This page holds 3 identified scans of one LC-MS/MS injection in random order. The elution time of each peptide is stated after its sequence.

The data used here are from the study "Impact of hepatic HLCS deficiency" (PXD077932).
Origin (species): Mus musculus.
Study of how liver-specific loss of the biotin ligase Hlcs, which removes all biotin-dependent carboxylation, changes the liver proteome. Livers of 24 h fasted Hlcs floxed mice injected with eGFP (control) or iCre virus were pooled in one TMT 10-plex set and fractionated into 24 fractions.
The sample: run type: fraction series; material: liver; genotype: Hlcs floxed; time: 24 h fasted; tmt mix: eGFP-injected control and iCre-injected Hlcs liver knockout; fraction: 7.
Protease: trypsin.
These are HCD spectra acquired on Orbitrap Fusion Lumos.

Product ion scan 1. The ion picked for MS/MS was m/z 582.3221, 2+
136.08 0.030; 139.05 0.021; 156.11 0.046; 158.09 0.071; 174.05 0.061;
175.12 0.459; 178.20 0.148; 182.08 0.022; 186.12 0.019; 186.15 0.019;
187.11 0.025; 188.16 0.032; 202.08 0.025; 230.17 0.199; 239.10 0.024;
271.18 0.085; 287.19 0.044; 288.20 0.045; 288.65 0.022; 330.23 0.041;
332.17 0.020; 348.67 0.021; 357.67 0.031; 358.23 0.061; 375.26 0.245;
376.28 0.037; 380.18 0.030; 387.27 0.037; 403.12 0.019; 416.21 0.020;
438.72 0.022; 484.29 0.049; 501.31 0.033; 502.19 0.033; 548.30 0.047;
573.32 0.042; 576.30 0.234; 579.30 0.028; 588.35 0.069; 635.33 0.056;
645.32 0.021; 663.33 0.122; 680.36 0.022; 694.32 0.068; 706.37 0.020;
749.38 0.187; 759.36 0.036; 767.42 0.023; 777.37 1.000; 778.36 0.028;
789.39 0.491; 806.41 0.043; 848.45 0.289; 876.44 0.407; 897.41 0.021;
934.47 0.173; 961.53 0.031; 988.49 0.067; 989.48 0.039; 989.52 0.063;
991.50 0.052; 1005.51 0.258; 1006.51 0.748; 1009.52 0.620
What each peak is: 175.12: y1 +R | 288.20: y2 +L | 387.27: y3 +V | 501.31: y4 +N | 588.35: y5 +S | 806.41: y6 +W(diox) | 287.19: b1 +(tmt)-G | 358.23: b2 +A | 576.30: b3 +W(diox) | 663.33: b4 +S | 777.37: b5 +N | 876.44: b6 +V | 989.52: b7 +L | 158.09: y1-NH3 | 271.18: y2-NH3 | 484.29: y4-NH3 | 789.39: y6-NH3 | 645.32: b4-H2O | 759.36: b5-H2O | 330.23: a2 | 548.30: a3 | 635.33: a4 | 749.38: a5 | 848.45: a6 | 961.53: a7 | 573.32: prec-H2O++ | 202.08: SN internal | 230.17: intact tag
Putative IDs:
1. (tmt)-GAW(diox)SNVLR [high]
Elution time: 46.4 minutes

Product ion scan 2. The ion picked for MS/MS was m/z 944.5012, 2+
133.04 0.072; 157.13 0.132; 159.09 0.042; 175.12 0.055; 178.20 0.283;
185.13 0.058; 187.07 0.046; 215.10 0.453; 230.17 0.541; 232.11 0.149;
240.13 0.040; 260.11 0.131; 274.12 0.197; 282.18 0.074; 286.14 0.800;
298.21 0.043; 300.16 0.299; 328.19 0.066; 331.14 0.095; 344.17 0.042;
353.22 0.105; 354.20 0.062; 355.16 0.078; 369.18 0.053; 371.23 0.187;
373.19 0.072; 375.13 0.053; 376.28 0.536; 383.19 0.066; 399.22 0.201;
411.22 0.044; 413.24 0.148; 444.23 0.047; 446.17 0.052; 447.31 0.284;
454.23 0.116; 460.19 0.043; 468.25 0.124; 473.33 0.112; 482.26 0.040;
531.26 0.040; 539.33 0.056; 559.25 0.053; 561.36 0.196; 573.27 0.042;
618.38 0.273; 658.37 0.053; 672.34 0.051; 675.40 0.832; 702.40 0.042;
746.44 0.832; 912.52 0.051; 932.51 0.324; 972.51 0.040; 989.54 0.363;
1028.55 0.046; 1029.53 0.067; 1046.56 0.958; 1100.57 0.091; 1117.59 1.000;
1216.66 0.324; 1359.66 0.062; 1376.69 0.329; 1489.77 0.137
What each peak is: 376.28: y1 +K(tmt) | 447.31: y2 +A | 561.36: y3 +N | 618.38: y4 +G | 675.40: y5 +G | 746.44: y6 +A | 932.51: y7 +W | 989.54: y8 +G | 1046.56: y9 +G | 1117.59: y10 +A | 1216.66: y11 +V | 1376.69: y12 +C(cam) | 1489.77: y13 +L | 215.10: b2 +VD | 286.14: b3 +A | 399.22: b4 +I | 672.34: b6 +LC(cam) | 658.37: y5-NH3 | 972.51: y8-NH3 | 1029.53: y9-NH3 | 1100.57: y10-NH3 | 1359.66: y12-NH3 | 371.23: a4 | 157.13: AI-CO internal | 185.13: AI internal | 187.07: DA internal | 232.11: C(cam)V-CO internal | 260.11: C(cam)V internal | 274.12: LC(cam) internal | 298.21: AIL internal | 300.16: DAI internal | 331.14: C(cam)VA internal | 373.19: LC(cam)V internal | 413.24: DAIL internal | 444.23: LC(cam)VA internal | 133.04: imm C(cam) | 159.09: imm W | 230.17: intact tag
Putative IDs:
1. VDAILC(cam)VAGGWAGGNAK(tmt) [very high]
Elution time: 63.6 minutes

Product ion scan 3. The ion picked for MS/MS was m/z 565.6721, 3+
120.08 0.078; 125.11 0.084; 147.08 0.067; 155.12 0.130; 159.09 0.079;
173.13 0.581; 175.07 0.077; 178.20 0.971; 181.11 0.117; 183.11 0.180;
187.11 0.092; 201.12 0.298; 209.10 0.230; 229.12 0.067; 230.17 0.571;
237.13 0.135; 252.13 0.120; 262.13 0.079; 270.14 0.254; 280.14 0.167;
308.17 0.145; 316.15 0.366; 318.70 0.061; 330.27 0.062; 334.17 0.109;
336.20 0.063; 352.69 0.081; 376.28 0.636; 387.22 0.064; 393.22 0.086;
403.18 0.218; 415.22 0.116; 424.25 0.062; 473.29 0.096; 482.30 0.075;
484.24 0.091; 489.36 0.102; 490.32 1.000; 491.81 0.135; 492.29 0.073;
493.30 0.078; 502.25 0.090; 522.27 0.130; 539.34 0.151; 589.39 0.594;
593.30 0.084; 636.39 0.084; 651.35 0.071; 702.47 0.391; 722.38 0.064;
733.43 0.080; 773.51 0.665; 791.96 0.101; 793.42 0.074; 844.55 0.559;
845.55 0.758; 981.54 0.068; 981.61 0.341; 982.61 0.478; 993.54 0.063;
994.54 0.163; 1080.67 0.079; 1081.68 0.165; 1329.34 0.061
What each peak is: 376.28: y1 +K(tmt) | 490.32: y2 +N | 589.39: y3 +V | 702.47: y4 +L | 773.51: y5 +A | 844.55: y6 +A | 981.61: y7 +H | 1080.67: y8 +V | 201.12: b2 +LS | 993.54: b10 | 473.29: y2-NH3 | 183.11: b2-H2O | 270.14: b3-H2O | 173.13: a2 | 147.08: SS-CO internal | 175.07: SS internal | 181.11: HA-CO internal | 209.10: HA internal | 229.12: LD internal | 237.13: VH internal | 280.14: HAA internal | 308.17: VHA internal | 316.15: SLD internal | 336.20: VVH internal | 393.22: HAAL internal | 403.18: SSLD internal | 415.22: SLDV internal | 230.17: intact tag
Putative IDs:
1. LSSLDVVHAALVNK(tmt) [very high]
Elution time: 61.8 minutes